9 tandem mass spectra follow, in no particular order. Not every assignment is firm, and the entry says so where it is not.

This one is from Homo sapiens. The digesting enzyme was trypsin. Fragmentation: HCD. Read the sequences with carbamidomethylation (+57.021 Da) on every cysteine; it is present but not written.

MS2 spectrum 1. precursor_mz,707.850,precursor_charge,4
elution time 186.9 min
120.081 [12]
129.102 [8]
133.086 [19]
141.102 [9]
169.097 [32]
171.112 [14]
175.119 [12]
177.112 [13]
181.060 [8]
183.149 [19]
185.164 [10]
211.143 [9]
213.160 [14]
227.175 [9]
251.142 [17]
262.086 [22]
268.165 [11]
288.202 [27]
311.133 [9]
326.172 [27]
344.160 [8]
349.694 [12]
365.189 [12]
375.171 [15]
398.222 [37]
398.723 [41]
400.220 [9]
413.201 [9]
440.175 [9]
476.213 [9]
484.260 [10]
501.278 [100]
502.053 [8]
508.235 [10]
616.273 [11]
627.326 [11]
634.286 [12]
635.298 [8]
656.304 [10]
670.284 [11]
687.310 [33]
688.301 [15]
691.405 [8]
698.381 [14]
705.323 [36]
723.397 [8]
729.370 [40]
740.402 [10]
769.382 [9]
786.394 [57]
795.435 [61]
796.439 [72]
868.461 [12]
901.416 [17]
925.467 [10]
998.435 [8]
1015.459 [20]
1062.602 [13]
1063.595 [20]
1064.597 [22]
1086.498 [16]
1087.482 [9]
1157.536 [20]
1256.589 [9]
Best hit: NM(+15.99)ITGTAPLDGCILVVAANDGPMPQTR (very high, 99%)
Protein: Elongation factor Tu, mitochondrial (TUFM, P49411) | Stretches of unproven order: N1-M2, G5-T6, P8-V16, P22-M23, P24-T26
Identified fragments:
141.102	int(AP-CO)
169.097	int(AP)
171.112	int(VA)
175.119	y1+
183.149	int(PL-CO)
185.164	int(LV-CO)
211.143	int(PL)
213.160	int(LV)
227.175	int(IL)
251.142	y4++
262.086	b2+
326.172	int(PLD)
365.189	y6++
375.171	b3+
476.213	b4+
501.278	y4+
508.235	y9++
616.273	b6-H2O+
634.286	b6+
656.304	int(PLDGCI)
687.310	b7-H2O+
688.301	b7-NH3+
705.323	b7+
729.370	y6+
786.394	y7+
901.416	y8+
998.435	y9-NH3+
1015.459	y9+
1086.498	y10+
1157.536	y11+

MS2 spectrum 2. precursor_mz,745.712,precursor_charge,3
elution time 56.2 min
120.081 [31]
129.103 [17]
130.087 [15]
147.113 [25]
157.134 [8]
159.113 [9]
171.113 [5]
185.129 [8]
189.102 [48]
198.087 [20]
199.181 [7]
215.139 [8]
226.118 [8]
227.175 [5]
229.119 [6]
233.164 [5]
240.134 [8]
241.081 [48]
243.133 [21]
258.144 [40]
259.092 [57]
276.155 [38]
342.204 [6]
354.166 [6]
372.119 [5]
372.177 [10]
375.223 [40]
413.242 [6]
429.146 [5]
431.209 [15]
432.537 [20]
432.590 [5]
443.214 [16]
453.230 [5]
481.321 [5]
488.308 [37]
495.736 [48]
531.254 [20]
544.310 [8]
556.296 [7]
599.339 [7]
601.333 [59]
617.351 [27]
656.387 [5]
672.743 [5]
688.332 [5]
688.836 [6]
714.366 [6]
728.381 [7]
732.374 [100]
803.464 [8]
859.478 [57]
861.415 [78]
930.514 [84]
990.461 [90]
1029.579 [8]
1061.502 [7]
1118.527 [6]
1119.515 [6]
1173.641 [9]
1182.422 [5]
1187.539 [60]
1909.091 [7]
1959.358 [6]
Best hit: (+42.01)-FIIEGMEEAGSVALEELVEK (very high, 99%)
Protein: Beta-Ala-His dipeptidase (CNDP1, Q96KN2) | Stretches of unproven order: F1-A9, G10-S11, L14-E15
Identified fragments:
120.081	imm. F
129.103	y1-H2O+
130.087	y1-NH3+
147.113	y1+
258.144	y2-H2O+
276.155	y2+
342.204	int(ELV)
354.166	int(LEE-H2O)
372.177	int(LEE)
375.223	y3+
413.242	int(IIEG)
443.214	int(ALEE)
488.308	y4+
599.339	y5-H2O+
617.351	y5+
728.381	y6-H2O+
859.478	y7+
930.514	y8+
1029.579	y9+
1173.641	y11+

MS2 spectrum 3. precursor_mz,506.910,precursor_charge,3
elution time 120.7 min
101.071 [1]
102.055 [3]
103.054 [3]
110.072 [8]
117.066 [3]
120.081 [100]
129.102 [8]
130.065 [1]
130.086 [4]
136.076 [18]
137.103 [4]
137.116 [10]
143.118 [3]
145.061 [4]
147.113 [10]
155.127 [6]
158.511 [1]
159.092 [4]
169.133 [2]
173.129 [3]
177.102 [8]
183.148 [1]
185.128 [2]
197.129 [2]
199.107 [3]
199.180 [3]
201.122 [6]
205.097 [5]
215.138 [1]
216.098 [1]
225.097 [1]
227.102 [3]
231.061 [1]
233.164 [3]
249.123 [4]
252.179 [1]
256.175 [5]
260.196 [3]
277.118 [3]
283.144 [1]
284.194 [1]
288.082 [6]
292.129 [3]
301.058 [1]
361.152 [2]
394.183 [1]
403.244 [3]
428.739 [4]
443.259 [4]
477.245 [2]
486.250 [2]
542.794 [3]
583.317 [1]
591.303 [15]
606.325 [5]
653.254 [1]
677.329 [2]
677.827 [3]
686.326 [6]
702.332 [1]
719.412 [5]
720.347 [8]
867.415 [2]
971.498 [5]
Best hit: FGDDLN(+0.98)HISCVIK (high, 90%)
Protein: BPTF-associated chromatin complex component 1 (BACC1, Q8IXM2) | Stretches of unproven order: S9-V11
Identified fragments:
110.072	imm. H
120.081	imm. F
129.102	y1-H2O+
130.086	y1-NH3+
147.113	y1+
173.129	int(IS-CO)
177.102	a2+
201.122	int(IS)
205.097	b2+
231.061	int(DD)
260.196	y2+
288.082	int(GDD)
292.129	a3+
361.152	int(ISC)
428.739	y7++
477.245	y8-H2O++
486.250	y8++
542.794	y9++
591.303	y10-H2O++
606.325	y5+
677.329	y12-H2O++
677.827	y12-H2O++ isotope
686.326	y12++
719.412	y6+
971.498	y8+

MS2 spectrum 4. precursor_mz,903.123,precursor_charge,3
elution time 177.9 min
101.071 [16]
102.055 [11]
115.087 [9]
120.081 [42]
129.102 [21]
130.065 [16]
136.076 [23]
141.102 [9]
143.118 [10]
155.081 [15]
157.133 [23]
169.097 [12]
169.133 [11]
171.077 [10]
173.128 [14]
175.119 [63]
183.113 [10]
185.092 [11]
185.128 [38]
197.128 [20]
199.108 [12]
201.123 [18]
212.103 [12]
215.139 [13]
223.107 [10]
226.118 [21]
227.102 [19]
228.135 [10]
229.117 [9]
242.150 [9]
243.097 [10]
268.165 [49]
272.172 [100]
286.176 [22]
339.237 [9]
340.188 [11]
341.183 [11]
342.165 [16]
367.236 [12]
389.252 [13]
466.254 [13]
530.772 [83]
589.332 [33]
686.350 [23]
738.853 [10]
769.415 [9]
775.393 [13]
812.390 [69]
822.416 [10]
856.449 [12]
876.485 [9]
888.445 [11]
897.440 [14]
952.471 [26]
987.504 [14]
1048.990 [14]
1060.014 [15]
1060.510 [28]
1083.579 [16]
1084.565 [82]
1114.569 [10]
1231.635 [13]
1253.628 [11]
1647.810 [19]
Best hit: (+43.01)-AQVLRGTVTDFPGFDERADAETLR (high, 90%)
Protein: Annexin A5 (ANXA5, P08758) | Stretches of unproven order: A1-Q2, V3-R5, G6-D10, P12-D15, A18-D19, A20-E21, T22-L23
Identified fragments:
101.071	imm. Q
102.055	imm. E
120.081	imm. F
175.119	y1+
389.252	y3+
466.254	y8++
530.772	y9++
589.332	y5+
686.350	y6-H2O+
738.853	y13++
775.393	y7+
812.390	y14++
822.416	y22+++
897.440	p-NH3+++
1048.990	y19++
1060.014	b19++
1060.510	b19++ isotope
1084.565	b10+
1231.635	b11+
1647.810	b15+

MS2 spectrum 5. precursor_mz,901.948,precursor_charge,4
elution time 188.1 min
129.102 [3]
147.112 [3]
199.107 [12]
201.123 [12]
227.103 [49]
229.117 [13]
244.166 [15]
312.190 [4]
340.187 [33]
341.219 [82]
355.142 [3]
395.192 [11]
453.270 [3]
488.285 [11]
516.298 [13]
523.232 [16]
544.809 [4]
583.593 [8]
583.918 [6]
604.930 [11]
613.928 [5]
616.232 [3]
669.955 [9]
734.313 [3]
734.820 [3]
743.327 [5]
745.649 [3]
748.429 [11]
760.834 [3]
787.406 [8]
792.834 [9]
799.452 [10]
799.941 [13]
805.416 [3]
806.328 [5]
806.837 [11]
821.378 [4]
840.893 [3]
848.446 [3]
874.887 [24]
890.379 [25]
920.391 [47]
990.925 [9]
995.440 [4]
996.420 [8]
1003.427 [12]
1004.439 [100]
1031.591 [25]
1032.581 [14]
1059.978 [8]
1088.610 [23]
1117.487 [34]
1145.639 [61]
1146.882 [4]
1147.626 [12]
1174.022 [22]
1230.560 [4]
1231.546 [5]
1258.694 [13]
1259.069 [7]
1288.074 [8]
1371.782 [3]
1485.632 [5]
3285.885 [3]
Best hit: (+42.01)-VEPKSCDKTHTCPPCPAPELLGGPSVFLFPPK (low, 40%) or VEPKSCDK(+42.01)THTCPPCPAPELLGGPSVFLFPPK (low, 40%) or VEPK(+42.01)SCDKTHTCPPCPAPELLGGPSVFLFPPK (very low, 10%)
These differ only in where the modification sits.
Identified fragments (top candidate):
129.102	y1-H2O+
147.112	y1+
199.107	int(EP-CO)
227.103	int(EP)
244.166	y2+
340.187	a3+
341.219	y3+
355.142	int(CPP)
395.192	int(PAPE)
453.270	int(PELL)
488.285	y4+
516.298	y9++
523.232	int(PPCPA)
544.809	y10++
613.928	b15+++
669.955	b17+++
734.313	b12-H2O++
734.820	b12-NH3++
743.327	b6+
748.429	y6+
799.452	y15++
920.391	b15++
995.440	b17-H2O++
1004.439	b17++
1031.591	y9+
1088.610	y10+
1117.487	b19++
1145.639	y11+
1174.022	b20++
1230.560	b21++
1258.694	y12+
1259.069	b22++
1371.782	y13+
1485.632	b12+

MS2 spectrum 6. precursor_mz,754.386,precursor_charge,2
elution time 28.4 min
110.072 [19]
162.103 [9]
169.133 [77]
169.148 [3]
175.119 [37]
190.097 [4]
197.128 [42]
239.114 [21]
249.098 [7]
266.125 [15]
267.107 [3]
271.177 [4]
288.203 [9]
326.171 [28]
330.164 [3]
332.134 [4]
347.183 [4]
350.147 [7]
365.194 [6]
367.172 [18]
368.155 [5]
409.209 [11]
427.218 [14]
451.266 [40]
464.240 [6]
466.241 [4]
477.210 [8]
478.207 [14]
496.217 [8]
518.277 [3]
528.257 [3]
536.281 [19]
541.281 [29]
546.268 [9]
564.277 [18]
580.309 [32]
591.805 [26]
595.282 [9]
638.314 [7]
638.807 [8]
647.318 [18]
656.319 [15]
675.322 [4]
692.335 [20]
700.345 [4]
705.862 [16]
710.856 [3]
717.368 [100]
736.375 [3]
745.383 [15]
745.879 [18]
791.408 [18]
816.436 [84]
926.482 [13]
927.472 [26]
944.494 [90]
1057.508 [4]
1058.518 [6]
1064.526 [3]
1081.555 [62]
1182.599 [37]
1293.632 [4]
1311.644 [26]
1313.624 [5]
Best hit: PVETHQVHEYLR (very high, 99%)
Protein: Serine/threonine-protein phosphatase 2A 55 kDa regulatory subunit B delta isoform (PPP2R2D, Q66LE6) | Stretches of unproven order: none
Identified fragments:
110.072	imm. H
169.133	a2+
175.119	y1+
197.128	b2+
239.114	int(TH)
249.098	int(HE-H2O)
266.125	int(HQ)
267.107	int(HE)
271.177	y2-NH3+
288.203	y2+
326.171	b3+
330.164	int(VET)
350.147	int(ETH-H2O)
365.194	int(HQV)
367.172	int(THQ)
368.155	int(ETH)
409.209	b4-H2O+
427.218	b4+
451.266	y3+
464.240	y7-NH3++
466.241	int(THQV)
496.217	int(ETHQ)
536.281	a5+
541.281	y8++
546.268	b5-H2O+
564.277	b5+
580.309	y4+
591.805	y9++
647.318	y10-H2O++
656.319	y10++
692.335	b6+
700.345	y5-NH3+
705.862	y11++
717.368	y5+
745.383	p-H2O++
745.879	p-NH3++
791.408	b7+
816.436	y6+
926.482	y7-H2O+
927.472	y7-NH3+
944.494	y7+
1057.508	b9+
1064.526	y8-NH3+
1081.555	y8+
1182.599	y9+
1293.632	y10-H2O+
1311.644	y10+

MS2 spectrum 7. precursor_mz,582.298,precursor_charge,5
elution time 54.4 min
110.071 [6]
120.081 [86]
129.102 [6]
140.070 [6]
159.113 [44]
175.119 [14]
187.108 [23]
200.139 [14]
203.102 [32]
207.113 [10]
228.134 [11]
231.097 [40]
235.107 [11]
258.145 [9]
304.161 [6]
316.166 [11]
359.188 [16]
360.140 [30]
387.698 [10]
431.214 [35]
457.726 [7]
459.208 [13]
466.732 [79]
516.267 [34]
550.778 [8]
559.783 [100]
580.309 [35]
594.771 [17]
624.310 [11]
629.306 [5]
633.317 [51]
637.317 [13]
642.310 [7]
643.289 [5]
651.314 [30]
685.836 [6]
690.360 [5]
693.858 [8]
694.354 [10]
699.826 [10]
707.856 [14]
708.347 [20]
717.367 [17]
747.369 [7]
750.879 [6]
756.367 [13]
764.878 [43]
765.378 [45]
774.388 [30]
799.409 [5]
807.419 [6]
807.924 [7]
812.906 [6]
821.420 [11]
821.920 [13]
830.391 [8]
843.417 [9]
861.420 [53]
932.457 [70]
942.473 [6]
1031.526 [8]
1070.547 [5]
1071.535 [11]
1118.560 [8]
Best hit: TEEVKQDKDDIINIFSVASGHLYER via the M+1 peak (high, 90%)
Protein: UDP-glucose:glycoprotein glucosyltransferase 1 (UGGT1, Q9NYU2) | Stretches of unproven order: T1-E2, K5-D7, K8-D10, L22-Y23
Identified fragments:
110.071	imm. H
120.081	imm. F
159.113	int(SV-CO)
175.119	y1+
187.108	int(SV)
200.139	int(IN-CO)
203.102	a2+
207.113	int(FS-CO)
228.134	int(IN)
231.097	b2+
235.107	int(FS)
258.145	int(SVA)
304.161	y2+
359.188	y5++
360.140	b3+
387.698	y6++
431.214	y7++
457.726	y8-H2O++
459.208	b4+
466.732	y8++
516.267	y9++
550.778	y10-H2O++
559.783	y10++
580.309	y4+
594.771	b10++
624.310	y11-H2O++
633.317	y11++
642.310	b11-H2O++
651.314	b11++
707.856	b12++
717.367	y5+
764.878	b13++
765.378	b13++ isotope
774.388	y6+
812.906	b14-NH3++
821.420	b14++
821.920	b14++ isotope
830.391	b7+
843.417	y7-H2O+
861.420	y7+
932.457	y8+
1031.526	y9+
1118.560	y10+

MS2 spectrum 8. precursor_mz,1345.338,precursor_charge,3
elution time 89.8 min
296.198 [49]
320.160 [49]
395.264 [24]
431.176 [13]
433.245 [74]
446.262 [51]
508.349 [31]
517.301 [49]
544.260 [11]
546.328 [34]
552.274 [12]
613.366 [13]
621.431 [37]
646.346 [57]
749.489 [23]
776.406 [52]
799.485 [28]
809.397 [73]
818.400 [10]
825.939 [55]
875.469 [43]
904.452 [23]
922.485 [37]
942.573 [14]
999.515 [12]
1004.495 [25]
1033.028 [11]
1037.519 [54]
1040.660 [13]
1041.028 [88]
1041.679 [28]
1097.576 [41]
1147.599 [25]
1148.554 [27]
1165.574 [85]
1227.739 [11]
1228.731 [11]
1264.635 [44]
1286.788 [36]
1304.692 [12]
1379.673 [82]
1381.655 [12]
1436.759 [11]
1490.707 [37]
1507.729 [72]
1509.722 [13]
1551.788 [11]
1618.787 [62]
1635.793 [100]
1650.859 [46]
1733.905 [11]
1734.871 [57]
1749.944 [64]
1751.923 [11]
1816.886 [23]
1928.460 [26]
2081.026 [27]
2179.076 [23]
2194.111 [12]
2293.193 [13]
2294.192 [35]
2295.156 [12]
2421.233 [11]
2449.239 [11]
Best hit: (+42.01)-M(+15.99)LVVLLQGTREEDDVVSEDLVQQDVQDLYEAGELK (high, 90%)
Protein: Annexin A6 (ANXA6, P08133) | Stretches of unproven order: M1-V3, V4-V16, S17-L20, G32-K35
Identified fragments:
431.176	int(VSED)
446.262	y4+
517.301	y5+
646.346	y6+
809.397	y7+
818.400	y14++
922.485	y8+
1037.519	y9+
1148.554	y10-NH3+
1165.574	y10+
1264.635	y11+
1379.673	y12+
1490.707	y13-NH3+
1507.729	y13+
1618.787	y14-NH3+
1635.793	y14+
1734.871	y15+
1816.886	y32++
2179.076	y19+

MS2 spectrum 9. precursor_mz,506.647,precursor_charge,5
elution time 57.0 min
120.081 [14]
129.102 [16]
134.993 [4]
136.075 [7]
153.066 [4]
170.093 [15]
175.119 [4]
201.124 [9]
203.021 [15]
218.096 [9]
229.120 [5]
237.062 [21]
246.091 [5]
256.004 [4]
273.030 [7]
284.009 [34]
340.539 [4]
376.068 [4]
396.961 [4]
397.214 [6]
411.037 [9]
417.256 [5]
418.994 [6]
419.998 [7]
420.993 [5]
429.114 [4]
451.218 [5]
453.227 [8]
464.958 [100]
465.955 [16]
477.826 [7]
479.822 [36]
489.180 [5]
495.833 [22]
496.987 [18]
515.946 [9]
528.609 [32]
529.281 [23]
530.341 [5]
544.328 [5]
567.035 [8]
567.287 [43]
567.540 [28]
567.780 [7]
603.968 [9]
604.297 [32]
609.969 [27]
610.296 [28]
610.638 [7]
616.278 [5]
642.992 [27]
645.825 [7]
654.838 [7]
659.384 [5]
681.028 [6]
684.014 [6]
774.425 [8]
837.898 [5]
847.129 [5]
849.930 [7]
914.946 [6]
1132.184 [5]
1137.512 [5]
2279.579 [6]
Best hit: NMQDLVEDFKNKYEDEINKR via the M+1 peak (high, 90%)
Protein: Keratin, type II cytoskeletal 5 (KRT5, P13647) | Stretches of unproven order: N1-M2, Q3-D4, F9-K10, N11-E14, N18-K19
Identified fragments:
120.081	imm. F
136.075	imm. Y
175.119	y1+
218.096	a2+
246.091	b2+
417.256	y3+
489.180	b4+
528.609	y12+++
530.341	y4+
609.969	y14+++
642.992	y15+++
645.825	y10-H2O++
654.838	y10++
659.384	y5+
774.425	y6+
849.930	y13++